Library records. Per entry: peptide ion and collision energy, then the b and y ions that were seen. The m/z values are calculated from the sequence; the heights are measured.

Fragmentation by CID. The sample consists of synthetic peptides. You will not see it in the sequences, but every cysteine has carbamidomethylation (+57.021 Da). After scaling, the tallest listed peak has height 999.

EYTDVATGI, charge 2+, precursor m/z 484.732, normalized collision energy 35
189.1234 615 y2+
290.1711 844 y3+
293.1132 92 b2+
361.2082 687 y4+
394.1609 132 b3+
460.2766 999 y5+
509.1878 325 b4+
575.3035 49 y6+
608.2562 387 b5+
679.2933 493 b6+
780.3410 582 b7+
837.3625 506 b8+
839.4146 18 y8+

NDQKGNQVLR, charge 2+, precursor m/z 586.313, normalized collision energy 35
175.1190 62 y1+
230.0771 54 b2+
288.2030 125 y2+
315.1901 18 y5++
329.1512 5 b6++
358.1357 152 b3+
387.2714 60 y3+
393.1805 13 b7++
407.7483 48 y7++
442.7147 34 b8++
471.7776 696 y8++
486.2307 55 b4+
499.2567 54 b9++
515.3300 66 y4+
529.2911 258 y9++
543.2521 104 b5+
629.3729 82 y5+
657.2951 42 b6+
686.3944 999 y6+
785.3536 30 b7+
814.4894 282 y7+
884.4221 68 b8+
942.5479 732 y8+
997.5061 98 b9+
1057.5748 13 y9+

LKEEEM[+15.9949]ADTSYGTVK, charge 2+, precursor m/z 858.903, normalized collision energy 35
242.1863 35 b2+
246.1812 28 y2+
347.2289 34 y3+
371.2289 195 b3+
378.2003 4 y7++
404.2504 155 y4+
435.7138 5 y8++
471.2324 643 y9++
500.2715 91 b4+
532.2343 17 b9++
544.7501 88 y10++
567.3137 240 y5+
629.3141 365 b5+
654.3457 275 y6+
657.2819 47 b11++
685.7927 11 b12++
736.3165 147 b13++
738.3140 56 y13++
755.3934 999 y7+
776.3495 236 b6+
785.8507 52 b14++
802.3615 432 y14++
847.3866 128 b7+
870.4203 265 y8+
941.4575 557 y9+
962.4135 592 b8+
1063.4612 142 b9+
1088.4928 739 y10+
1150.4933 96 b10+
1217.5354 426 y11+
1313.5565 171 b11+
1346.5780 375 y12+
1370.5780 18 b12+
1471.6257 33 b13+
1475.6206 626 y13+
1570.6941 192 b14+

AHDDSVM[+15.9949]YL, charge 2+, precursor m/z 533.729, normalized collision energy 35
209.1033 7 b2+
220.0822 1 b4++
295.1652 602 y2+
313.1324 2 b6++
324.1302 6 b3+
386.6501 97 b7++
439.1572 16 b4+
442.2006 226 y3+
468.1818 880 b8++
498.2106 21 y8++
526.1892 21 b5+
541.2690 9 y4+
625.2576 214 b6+
628.3011 11 y5+
743.3280 10 y6+
772.2930 999 b7+
858.3550 5 y7+
935.3564 346 b8+

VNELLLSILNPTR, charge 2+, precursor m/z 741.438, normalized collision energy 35
214.1186 3 b2+
276.1666 11 y2+
343.1612 17 b3+
357.2189 27 y6++
373.2194 263 y3+
456.2453 34 b4+
457.2769 7 y8++
487.2623 999 y4+
569.3293 81 b5+
570.3610 21 y10++
600.3464 487 y5+
634.8823 6 y11++
682.4134 154 b6+
691.9037 1 y12++
713.4304 164 y6+
769.4454 34 b7+
800.4625 370 y7+
882.5295 137 b8+
913.5466 228 y8+
995.6136 310 b9+
1026.6306 87 y9+
1109.6565 163 b10+
1139.7147 24 y10+
1206.7092 8 b11+
1268.7573 12 y11+
1307.7570 9 b12+
1382.8002 1 y12+

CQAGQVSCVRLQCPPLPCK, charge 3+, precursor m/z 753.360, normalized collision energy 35
259.1438 4 y4++
289.0965 83 b2+
307.1435 10 y2+
356.1965 19 y6++
360.1336 97 b3+
404.1962 134 y3+
417.1551 20 b4+
436.2119 15 y7++
500.2411 9 y8++
517.2803 9 y4+
545.2137 39 b5+
556.7832 2 y9++
614.3331 26 y5+
630.3028 22 b11++
634.8337 92 y10++
644.2820 56 b6+
684.3679 35 y11++
694.3321 56 b12++
711.3858 147 y6+
731.3141 59 b7+
764.3833 71 y12++
774.3474 38 b13++
807.8993 433 y13++
857.4335 377 y14++
871.4002 48 b15++
871.4164 48 y7+
891.3447 5 b8+
921.4628 117 y15++
927.9422 82 b16++
949.9735 621 y16++
985.4921 999 y17++
990.4131 11 b9+
999.4750 19 y8+
1049.5214 30 y18++
1112.5591 12 y9+
1146.5143 3 b10+
1259.5984 15 b11+
1387.6569 8 b12+
1547.6876 4 b13+

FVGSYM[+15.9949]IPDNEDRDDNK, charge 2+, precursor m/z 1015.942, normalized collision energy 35
304.1656 4 b3+
376.1827 37 y3+
391.1976 12 b4+
491.2096 19 y4+
503.2152 7 y8++
554.2609 18 b5+
609.2551 28 y10++
647.3107 189 y5+
665.7971 11 y11++
701.2963 47 b6+
739.3148 27 y12++
762.3376 70 y6+
814.3804 159 b7+
820.8465 65 y13++
864.3625 58 y14++
885.8674 33 b15++
891.3802 37 y7+
892.8732 346 y15++
911.4332 20 b8+
942.4074 9 y16++
942.8889 88 b16++
1005.4232 246 y8+
1026.4601 42 b9+
1120.4502 27 y9+
1140.5031 10 b10+
1217.5029 999 y10+
1269.5457 19 b11+
1330.5869 122 y11+
1384.5725 74 b12+
1477.6223 64 y12+
1540.6737 12 b13+
1640.6857 24 y13+
1655.7006 70 b14+
1727.7178 4 y14+
1770.7275 279 b15+
1784.7391 14 y15+
1884.7705 10 b16+

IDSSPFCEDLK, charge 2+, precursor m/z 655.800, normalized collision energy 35
229.1183 129 b2+
260.1969 102 y2+
316.1503 44 b3+
375.2238 36 y3+
403.1823 60 b4+
406.1864 3 y6++
454.7128 273 y7++
498.2288 32 y8++
500.2351 11 b5+
504.2664 50 y4+
541.7448 100 y9++
599.2582 36 y10++
647.3035 999 b6+
664.2971 58 y5+
807.3342 14 b7+
811.3655 66 y6+
908.4182 944 y7+
936.3768 15 b8+
995.4503 160 y8+
1051.4037 124 b9+
1082.4823 367 y9+
1164.4878 39 b10+
1197.5093 69 y10+

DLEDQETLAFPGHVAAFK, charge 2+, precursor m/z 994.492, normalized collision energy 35
294.1812 15 y2+
358.1609 14 b3+
365.2183 38 y3+
436.2554 63 y4+
473.1878 23 b4+
522.7849 8 y10++
535.3239 43 y5+
579.3269 4 y11++
601.2464 26 b5+
672.3828 37 y6+
694.3721 19 y13++
727.3333 14 b13++
729.4042 52 y7+
730.2890 96 b6+
758.4014 133 y14++
812.3861 23 b15++
815.9149 47 y15++
826.4570 999 y8+
831.3367 77 b7+
880.4361 110 y16++
921.4388 43 b17++
936.9781 94 y17++
944.4207 100 b8+
973.5254 596 y9+
1015.4578 125 b9+
1044.5625 430 y10+
1157.6466 100 y11+
1162.5262 161 b10+
1258.6942 140 y12+
1259.5790 153 b11+
1316.6005 4 b12+
1387.7368 58 y13+
1453.6594 45 b13+
1515.7954 14 y14+
1552.7278 50 b14+
1623.7649 22 b15+
1630.8224 15 y15+
1694.8020 31 b16+
1841.8705 17 b17+

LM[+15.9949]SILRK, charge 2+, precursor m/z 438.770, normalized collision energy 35
147.1128 28 y1+
261.1267 101 b2+
265.1947 3 y4++
303.2139 55 y2+
308.7107 62 y5++
348.1588 55 b3+
365.7177 64 b6++
382.2284 295 y6++
416.2980 147 y3+
461.2428 14 b4+
529.3820 115 y4+
574.3269 5 b5+
616.4141 999 y5+
730.4280 78 b6+
763.4495 34 y6+

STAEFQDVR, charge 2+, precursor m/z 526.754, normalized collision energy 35
175.1190 95 y1+
189.0870 154 b2+
259.1401 3 y4++
260.1241 48 b3+
274.1874 431 y2+
332.6743 31 y5++
389.1667 559 b4+
389.2143 559 y3+
397.1956 8 y6++
432.7141 465 y7++
483.2380 82 y8++
536.2351 72 b5+
664.2937 999 b6+
664.3413 999 y5+
779.3206 279 b7+
793.3839 464 y6+
864.4210 821 y7+
878.3890 93 b8+
965.4687 3 y8+

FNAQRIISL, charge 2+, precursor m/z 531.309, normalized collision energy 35
219.1339 518 y2+
262.1186 130 b2+
301.2052 2 y5++
309.1613 5 b5++
332.2180 74 y3+
333.1557 52 b3+
365.2345 1 y6++
365.7034 53 b6++
400.7531 60 y7++
422.2454 120 b7++
445.3021 23 y4+
457.7745 48 y8++
461.2143 26 b4+
465.7614 385 b8++
601.4032 81 y5+
617.3154 53 b5+
729.4617 96 y6+
730.3995 251 b6+
800.4988 251 y7+
843.4835 999 b7+
914.5418 19 y8+
930.5156 61 b8+